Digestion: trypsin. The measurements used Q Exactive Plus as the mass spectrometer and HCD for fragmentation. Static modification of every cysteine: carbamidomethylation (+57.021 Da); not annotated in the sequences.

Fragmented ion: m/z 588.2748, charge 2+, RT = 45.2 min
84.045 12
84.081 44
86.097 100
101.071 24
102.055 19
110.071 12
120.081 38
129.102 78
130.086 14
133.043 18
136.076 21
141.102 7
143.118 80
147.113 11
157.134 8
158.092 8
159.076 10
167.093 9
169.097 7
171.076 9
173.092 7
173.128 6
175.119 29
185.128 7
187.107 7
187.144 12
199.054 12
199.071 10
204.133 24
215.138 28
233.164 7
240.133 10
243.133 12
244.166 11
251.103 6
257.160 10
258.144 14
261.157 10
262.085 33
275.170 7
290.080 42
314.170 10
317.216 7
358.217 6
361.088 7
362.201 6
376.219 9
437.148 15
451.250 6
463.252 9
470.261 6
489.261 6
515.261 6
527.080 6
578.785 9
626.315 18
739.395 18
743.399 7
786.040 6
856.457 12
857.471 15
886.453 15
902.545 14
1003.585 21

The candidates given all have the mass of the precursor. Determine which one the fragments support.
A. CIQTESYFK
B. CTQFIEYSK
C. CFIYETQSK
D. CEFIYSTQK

D fits best.

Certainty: 99%
Peak annotations:
147.113  y1 +K
275.170  y2 +Q
376.219  y3 +T
463.252  y4 +S
626.315  y5 +Y
739.395  y6 +I
886.453  y7 +F
290.080  b2 +CE
437.148  b3 +F
129.102  y1-H2O
130.086  y1-NH3
257.160  y2-H2O
258.144  y2-NH3
133.043  a1
262.085  a2
84.045  Imm-E-H2O
84.081  Imm-K-NH3
86.097  Imm-L/I
101.071  Imm-Q
102.055  Imm-E
120.081  Imm-F
136.076  Imm-Y